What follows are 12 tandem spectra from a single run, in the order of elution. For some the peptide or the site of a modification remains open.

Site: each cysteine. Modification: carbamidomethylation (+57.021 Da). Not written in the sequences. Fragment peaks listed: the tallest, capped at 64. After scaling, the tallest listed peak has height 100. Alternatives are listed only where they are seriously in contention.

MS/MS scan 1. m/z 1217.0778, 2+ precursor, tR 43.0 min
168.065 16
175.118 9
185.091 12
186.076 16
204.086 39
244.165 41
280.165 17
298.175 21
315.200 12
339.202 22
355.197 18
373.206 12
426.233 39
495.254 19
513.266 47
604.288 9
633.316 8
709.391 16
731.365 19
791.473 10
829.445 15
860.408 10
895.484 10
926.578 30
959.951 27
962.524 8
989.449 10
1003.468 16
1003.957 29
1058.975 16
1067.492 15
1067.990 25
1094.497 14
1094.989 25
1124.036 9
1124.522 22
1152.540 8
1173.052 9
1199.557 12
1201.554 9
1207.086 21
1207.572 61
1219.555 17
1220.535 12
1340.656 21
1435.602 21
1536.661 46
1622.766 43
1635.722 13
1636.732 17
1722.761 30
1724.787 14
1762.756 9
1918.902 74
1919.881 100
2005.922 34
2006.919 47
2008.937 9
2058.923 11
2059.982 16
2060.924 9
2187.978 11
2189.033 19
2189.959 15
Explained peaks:
y2 +PK	244.165
y3 +E	373.206
y6 +SRD	731.365
y7 +E	860.408
y8 +E	989.449
y10 +TE	1219.555
y12 +SE	1435.602
y13 +T	1536.661
y14 +V	1635.722
y15 +S	1722.761
y17 +PV	1918.902
y17^2	959.951
y18 +S	2005.922
y18^2	1003.468
y19^2 +Q	1067.492
y20^2 +I	1124.036
b2 +SP	185.091
b3 +I	298.175
b4 +Q	426.233
b5 +S	513.266
b7 +PV	709.391
b9 +SV	895.484
b19	2058.923
b20 +E	2187.978
b20^2	1094.497
y3-H2O	355.197
y19-NH3^2	1058.975
b3-H2O	280.165
b5-H2O	495.254
p-H2O^2	1207.086
p-NH3^2	1207.572
int. PIQ	339.202
y19^2 iso1	1067.990
b20^2 iso1	1094.989
y14 iso1	1636.732
y18 iso1	2006.919
Match: SPIQSPVSVTSETEEESRDEPK picked at isotope +2 (confident)
Modifications: none

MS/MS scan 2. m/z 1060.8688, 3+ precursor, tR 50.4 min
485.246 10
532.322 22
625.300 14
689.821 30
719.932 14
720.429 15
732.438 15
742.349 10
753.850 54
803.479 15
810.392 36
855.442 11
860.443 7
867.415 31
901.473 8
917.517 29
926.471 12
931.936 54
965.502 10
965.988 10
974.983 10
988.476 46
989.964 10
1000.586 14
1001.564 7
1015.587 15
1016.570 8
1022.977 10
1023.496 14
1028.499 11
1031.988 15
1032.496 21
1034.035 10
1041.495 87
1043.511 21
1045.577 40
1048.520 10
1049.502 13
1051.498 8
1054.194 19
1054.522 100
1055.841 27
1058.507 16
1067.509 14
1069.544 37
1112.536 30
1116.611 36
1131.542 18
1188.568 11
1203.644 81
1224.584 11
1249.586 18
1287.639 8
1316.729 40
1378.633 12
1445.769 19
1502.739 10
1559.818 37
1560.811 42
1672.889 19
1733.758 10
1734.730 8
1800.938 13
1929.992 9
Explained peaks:
y5	532.322
y7 +SI	732.438
y8 +A	803.479
y9 +N	917.517
y10 +Q	1045.577
y11 +A	1116.611
y12 +S	1203.644
y13 +L	1316.729
y14 +E	1445.769
y15 +N	1559.818
y16 +L	1672.889
y18 +EQ	1929.992
y18^2	965.502
y19^2 +H	1034.035
y20^2 +A	1069.544
b4	485.246
b6 +QE	742.349
b8 +LA	926.471
b9 +D	1041.495
b10 +A	1112.536
b11 +H	1249.586
b11^2	625.300
b12 +E	1378.633
b12^2	689.821
b13^2 +Q	753.850
b14^2 +L	810.392
b15^2 +N	867.415
b16^2 +E	931.936
b17^2 +L	988.476
b18^2 +S	1031.988
b19^2 +A	1067.509
b20^2 +Q	1131.542
b21^2 +N	1188.568
b28^2	1502.739
b9-H2O	1023.496
b19-H2O^2	1058.507
p-H2O^3	1054.194
p-NH3^3	1054.522
b18^2 iso1	1032.496
y15 iso1	1560.811
Match: RQAEQELADAHEQLNELSAQNASISAAKR picked at isotope +2 (confident)
Modifications: none

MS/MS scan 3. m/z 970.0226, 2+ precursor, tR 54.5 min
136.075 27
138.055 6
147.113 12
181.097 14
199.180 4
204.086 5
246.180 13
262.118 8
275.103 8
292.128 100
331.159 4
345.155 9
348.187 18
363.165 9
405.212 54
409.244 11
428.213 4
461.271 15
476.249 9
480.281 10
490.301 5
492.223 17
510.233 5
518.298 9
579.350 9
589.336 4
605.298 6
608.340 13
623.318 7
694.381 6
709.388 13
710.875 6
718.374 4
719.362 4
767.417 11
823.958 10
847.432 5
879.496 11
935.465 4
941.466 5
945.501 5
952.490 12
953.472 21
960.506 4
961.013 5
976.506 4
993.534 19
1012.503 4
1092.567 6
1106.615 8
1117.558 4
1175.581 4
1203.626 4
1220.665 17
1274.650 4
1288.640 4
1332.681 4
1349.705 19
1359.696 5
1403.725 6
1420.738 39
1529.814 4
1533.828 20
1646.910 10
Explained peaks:
y1 +K	147.113
y2 +V	246.180
y3 +Y	409.244
y4 +A	480.281
y5 +V	579.350
y6 +D	694.381
y8 +GK	879.496
y9 +N	993.534
y10 +I	1106.615
y11 +N	1220.665
y12 +E	1349.705
y13 +A	1420.738
y13^2	710.875
y14 +I	1533.828
y14^2	767.417
y15 +I	1646.910
y15^2	823.958
b2 +YQ	292.128
b3 +I	405.212
b4 +I	518.298
b5 +A	589.336
b6 +E	718.374
b8 +NI	945.501
b12	1359.696
b14 +VA	1529.814
y9-NH3	976.506
y11-NH3	1203.626
y12-NH3	1332.681
y13-NH3	1403.725
b2-NH3	275.103
a4	490.301
p-H2O^2	960.506
p-NH3^2	961.013
int. IAEN	428.213
imm Y	136.075
Match: YQIIAENINGKDVAYVK picked at isotope +1 (confident)
Modifications: none

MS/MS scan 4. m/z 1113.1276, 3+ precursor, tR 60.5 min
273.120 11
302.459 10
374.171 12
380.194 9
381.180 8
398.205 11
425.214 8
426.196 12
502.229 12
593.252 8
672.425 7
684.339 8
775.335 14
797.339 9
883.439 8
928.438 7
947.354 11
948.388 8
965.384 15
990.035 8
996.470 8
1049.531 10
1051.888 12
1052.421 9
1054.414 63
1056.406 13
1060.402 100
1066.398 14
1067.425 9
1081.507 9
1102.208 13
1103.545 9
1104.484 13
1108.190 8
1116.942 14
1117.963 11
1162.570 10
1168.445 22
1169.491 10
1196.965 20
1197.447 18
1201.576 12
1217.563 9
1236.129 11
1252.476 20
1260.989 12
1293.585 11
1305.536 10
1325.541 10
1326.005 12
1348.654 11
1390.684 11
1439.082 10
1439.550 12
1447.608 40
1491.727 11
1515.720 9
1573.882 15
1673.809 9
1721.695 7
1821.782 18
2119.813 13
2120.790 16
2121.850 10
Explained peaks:
y5	593.252
y7 +GF	797.339
y9 +PC	1054.414
y10 +N	1168.445
y11 +H	1305.536
y14 +QCQ	1721.695
y16^2 +GD	947.354
y18 +PE	2119.813
y18^2	1060.402
y19^2 +I	1116.942
y20^2 +C	1196.965
y21^2 +Q	1260.989
y22^2 +E	1325.541
b10	1104.484
b11 +I	1217.563
y18-NH3^2	1051.888
y21-NH3^2	1252.476
y24-NH3^2	1439.082
b5-H2O	425.214
b5-NH3	426.196
int. TGN	273.120
int. PFE	374.171
int. PFEQ	502.229
Match: GLTGNPFEQCIPEGDQCQHNPCGFNSGCR picked at isotope +1 (probable)
Modifications: only the fixed ones
Protein match: Dumpy (A0A7M7QVF9)
Protein positions: 3299-3327

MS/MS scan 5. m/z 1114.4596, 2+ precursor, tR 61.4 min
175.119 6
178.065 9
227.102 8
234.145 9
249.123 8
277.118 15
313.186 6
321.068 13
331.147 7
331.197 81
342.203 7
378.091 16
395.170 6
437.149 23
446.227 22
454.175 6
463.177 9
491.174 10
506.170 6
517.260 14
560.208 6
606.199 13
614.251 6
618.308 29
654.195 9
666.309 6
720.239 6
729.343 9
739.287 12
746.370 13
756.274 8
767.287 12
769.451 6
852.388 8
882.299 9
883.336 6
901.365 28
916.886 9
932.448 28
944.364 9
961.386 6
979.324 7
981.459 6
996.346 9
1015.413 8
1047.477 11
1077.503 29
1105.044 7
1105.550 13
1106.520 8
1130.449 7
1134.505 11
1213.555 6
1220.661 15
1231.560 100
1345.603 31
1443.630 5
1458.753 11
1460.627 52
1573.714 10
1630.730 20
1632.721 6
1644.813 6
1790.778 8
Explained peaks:
y2 +SK	234.145
y3 +P	331.197
y4 +D	446.227
y5 +A	517.260
y6 +T	618.308
y7 +Q	746.370
y8 +W	932.448
y9 +D	1047.477
y10 +S	1134.505
y11 +P	1231.560
y12 +N	1345.603
y13 +D	1460.627
y14 +I	1573.714
y15 +G	1630.730
y16 +C	1790.778
b2 +FE	277.118
b3 +C	437.149
b5 +CG	654.195
b6 +I	767.287
b8 +DN	996.346
y3-H2O	313.186
y7-NH3	729.343
y11-H2O	1213.555
b8-NH3	979.324
a2	249.123
a6	739.287
int. CC	321.068
int. CCG	378.091
int. CCGI	491.174
Match: FECCGIDNPSDWQTADPSK picked at isotope +1 (confident)
Modifications: only the fixed ones
Protein match: Tetraspanin (100117272, A0A7M7G3B6)
Protein positions: 144-162

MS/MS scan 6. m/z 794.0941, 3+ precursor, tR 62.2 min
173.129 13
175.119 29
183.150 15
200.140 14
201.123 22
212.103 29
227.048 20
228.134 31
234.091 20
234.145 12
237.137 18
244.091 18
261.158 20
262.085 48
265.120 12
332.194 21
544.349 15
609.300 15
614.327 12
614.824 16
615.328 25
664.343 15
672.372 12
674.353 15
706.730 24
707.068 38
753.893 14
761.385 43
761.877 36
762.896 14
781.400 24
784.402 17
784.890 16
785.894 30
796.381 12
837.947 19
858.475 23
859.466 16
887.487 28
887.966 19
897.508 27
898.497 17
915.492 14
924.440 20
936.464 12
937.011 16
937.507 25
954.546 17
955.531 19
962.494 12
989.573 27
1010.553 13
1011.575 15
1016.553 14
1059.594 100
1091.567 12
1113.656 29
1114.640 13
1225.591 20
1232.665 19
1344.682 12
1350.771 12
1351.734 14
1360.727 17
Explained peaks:
y1 +R	175.119
y12^2	614.824
y13^2 +V	664.343
b6	672.372
b7 +W	858.475
b8 +P	955.531
b14^2	761.385
b8-H2O	937.507
y12^2 iso1	615.328
Match: RFPAISWPPVDASPSQSGKPVR picked at isotope +1 (possible)

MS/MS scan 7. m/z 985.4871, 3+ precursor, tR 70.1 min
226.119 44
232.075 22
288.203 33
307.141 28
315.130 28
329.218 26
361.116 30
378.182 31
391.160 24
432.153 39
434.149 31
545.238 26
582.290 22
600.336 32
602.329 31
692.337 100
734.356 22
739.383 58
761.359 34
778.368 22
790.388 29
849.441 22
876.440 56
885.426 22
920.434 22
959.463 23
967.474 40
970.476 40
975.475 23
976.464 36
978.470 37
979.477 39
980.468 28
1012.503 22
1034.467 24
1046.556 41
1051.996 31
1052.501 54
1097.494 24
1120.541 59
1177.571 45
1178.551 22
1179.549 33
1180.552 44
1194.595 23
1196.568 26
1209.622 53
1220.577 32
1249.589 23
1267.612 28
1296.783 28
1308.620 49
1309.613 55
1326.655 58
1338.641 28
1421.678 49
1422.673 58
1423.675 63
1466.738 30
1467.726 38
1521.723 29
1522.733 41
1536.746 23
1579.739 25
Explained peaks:
y2 +LR	288.203
y5 +ANE	602.329
y6 +H	739.383
y7 +H	876.440
y9 +GL	1046.556
y10 +Y	1209.622
y13 +SAV	1466.738
y17^2	970.476
y18^2 +Y	1051.996
y19^2 +H	1120.541
b7-H2O	582.290
b11-H2O	1052.501
b15-H2O^2	778.368
int. ANE	315.130
Match: SN[+0.9840]VGGALLHYGTWESAVYGLHHANELR picked at isotope +2 (likely); else SNVGGALLHYGTWESAVYGLHHANELR picked at isotope +3 (unlikely)
Deamidation and a 13C precursor both add about 1 Da.

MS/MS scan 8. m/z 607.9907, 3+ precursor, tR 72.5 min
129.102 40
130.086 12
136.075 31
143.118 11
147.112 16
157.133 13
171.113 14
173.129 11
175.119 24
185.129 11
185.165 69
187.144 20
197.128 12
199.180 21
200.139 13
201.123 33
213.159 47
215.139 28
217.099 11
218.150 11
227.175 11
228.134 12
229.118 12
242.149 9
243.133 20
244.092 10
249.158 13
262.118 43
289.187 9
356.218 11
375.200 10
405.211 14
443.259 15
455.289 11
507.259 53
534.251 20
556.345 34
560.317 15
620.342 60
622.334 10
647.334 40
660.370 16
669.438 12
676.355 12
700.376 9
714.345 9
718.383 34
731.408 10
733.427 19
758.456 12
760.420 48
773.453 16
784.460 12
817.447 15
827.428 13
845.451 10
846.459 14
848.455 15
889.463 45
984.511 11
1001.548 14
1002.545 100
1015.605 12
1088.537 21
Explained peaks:
y1 +K	147.112
y2 +A	218.150
y3 +A	289.187
y5 +AM[+15.9949]	507.259
y6 +I	620.342
y7 +I	733.427
y8 +D	848.455
b2 +FN	262.118
b3 +I	375.200
b6 +KDL	731.408
b7 +N	845.451
b9 +QD	1088.537
y1-H2O	129.102
y1-NH3	130.086
y2-H2O	200.139
y2-NH3	201.123
y5-CH4SO	443.259
y6-CH4SO	556.345
y8-CH4SO	784.460
b7 iso1	846.459
Match: FNIKDLNQDIIAM[+15.9949]AAK picked at isotope +1 (confident)
Modifications: oxidation on M13
Protein match: ATP-dependent 6-phosphofructokinase (100115310, A0A7M7HAR5)
Protein positions: 623-638

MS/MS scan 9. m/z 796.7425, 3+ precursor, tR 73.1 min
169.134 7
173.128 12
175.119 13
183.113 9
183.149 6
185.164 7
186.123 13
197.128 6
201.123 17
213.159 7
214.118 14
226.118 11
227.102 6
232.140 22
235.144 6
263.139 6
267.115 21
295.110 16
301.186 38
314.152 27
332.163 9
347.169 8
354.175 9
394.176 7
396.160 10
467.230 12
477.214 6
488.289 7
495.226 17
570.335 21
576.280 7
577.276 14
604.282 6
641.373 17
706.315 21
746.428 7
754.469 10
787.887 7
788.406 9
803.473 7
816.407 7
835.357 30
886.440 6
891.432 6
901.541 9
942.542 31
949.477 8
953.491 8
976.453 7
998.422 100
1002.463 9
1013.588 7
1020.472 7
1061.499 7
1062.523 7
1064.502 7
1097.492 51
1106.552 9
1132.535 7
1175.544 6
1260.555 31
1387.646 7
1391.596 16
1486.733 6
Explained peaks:
y6	746.428
y8 +PV	942.542
y9 +A	1013.588
b2 +VP	197.128
b5 +EMF	604.282
b9	1020.472
b9-H2O	1002.463
a2	169.134
Match: VPEMFVDTTPQQAPVFTTHLK picked at isotope +2 (likely)

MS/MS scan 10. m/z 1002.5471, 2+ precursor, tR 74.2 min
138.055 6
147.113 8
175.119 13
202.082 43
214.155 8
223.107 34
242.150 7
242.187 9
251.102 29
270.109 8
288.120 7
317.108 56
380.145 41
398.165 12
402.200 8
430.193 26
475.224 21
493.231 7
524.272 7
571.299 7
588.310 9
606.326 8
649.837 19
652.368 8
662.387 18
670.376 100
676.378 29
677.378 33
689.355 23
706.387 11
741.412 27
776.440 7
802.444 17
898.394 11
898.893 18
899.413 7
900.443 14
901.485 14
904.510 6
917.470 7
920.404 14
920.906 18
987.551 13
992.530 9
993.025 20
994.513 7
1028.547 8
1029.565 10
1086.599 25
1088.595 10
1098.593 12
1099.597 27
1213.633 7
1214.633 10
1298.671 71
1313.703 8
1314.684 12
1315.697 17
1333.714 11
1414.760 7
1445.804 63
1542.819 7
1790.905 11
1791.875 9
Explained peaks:
y1 +K	147.113
y6	670.376
y7 +A	741.412
y9 +FV	987.551
y13	1445.804
b2 +NS	202.082
b3 +D	317.108
b4 +L	430.193
b8	917.470
b12	1333.714
y6-H2O	652.368
b8-NH3	900.443
b12-H2O	1315.697
a4	402.200
int. PPSLE	524.272
int. PYVVF	606.326
Match: NSDLKPYVVFVAPPSLEK picked at isotope +1 (confident)
Modifications: none

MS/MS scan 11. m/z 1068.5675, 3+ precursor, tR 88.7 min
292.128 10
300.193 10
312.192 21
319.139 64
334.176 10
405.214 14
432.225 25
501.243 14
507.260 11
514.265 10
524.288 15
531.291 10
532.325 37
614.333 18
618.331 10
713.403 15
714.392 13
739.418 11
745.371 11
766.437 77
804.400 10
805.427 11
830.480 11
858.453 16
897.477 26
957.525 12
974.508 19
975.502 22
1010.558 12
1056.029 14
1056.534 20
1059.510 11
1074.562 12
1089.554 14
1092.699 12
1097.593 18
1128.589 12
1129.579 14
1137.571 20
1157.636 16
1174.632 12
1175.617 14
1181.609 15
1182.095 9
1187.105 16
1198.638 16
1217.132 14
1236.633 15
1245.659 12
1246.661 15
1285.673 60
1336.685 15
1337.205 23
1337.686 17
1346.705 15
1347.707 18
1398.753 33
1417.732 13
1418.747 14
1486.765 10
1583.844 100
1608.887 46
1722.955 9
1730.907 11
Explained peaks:
y4	532.325
y6 +PH	766.437
y7 +M	897.477
y8 +L	1010.558
y9 +S	1097.593
y10 +T	1198.638
y11 +S	1285.673
y12 +I	1398.753
y14 +PI	1608.887
y15 +N	1722.955
y19^2	1056.029
y20^2 +Y	1137.571
y21^2 +V	1187.105
y22^2 +V	1236.633
y24^2 +SL	1336.685
b3 +NGF	319.139
b4 +L	432.225
b5 +V	531.291
b6 +S	618.331
b8 +LV	830.480
y10-NH3	1181.609
b5-NH3	514.265
b7-H2O	713.403
b7-NH3	714.392
b12-H2O	1246.661
int. LVS	300.193
y19^2 iso1	1056.534
Match: NGFLVSLVVYGDSENPIISTSLMPHPFIR picked at isotope +1 (confident)
Modifications: none
Protein match: Strictosidine synthase conserved region domain-containing protein (100118395, A0A7M7G615)
Protein positions: 277-305

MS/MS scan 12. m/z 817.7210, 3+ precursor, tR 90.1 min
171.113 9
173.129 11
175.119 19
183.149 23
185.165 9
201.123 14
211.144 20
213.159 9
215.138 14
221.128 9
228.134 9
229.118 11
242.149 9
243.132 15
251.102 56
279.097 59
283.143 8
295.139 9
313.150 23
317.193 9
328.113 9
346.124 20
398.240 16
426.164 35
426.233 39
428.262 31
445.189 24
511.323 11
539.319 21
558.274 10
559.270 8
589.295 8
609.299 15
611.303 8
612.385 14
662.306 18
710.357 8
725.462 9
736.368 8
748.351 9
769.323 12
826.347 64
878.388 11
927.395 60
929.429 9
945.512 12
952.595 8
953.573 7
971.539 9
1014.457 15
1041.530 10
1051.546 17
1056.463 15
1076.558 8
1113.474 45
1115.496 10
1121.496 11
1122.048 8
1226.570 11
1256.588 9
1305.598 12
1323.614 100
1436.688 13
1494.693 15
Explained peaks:
y1 +R	175.119
y3 +AA	317.193
y5 +YE	609.299
y6 +C	769.323
y7 +G	826.347
y8 +T	927.395
y9 +W	1113.474
y10 +L	1226.570
y11 +P	1323.614
y11^2	662.306
y12 +L	1436.688
b2 +DY	279.097
b3 +F	426.164
b8	1014.457
y11-H2O	1305.598
a2	251.102
int. LP-CO	183.149
int. LP	211.144
int. NI	228.134
int. PTN-H2O	295.139
int. PTN	313.150
int. PTNI	426.233
int. PTNIL	539.319
Match: DYFYPTNILPLWTGCYEAAR picked at isotope +1 (confident)
Modifications: only the fixed ones
Protein match: Trehalase (100118133, A0A7M7LTS3)
Protein positions: 470-489

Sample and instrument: The sample originates from Nasonia vitripennis. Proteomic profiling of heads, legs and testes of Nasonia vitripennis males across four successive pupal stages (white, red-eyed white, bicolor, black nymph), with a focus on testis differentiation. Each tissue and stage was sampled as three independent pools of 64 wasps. Protein digestion was performed with trypsin. MS instrument: Q Exactive HF.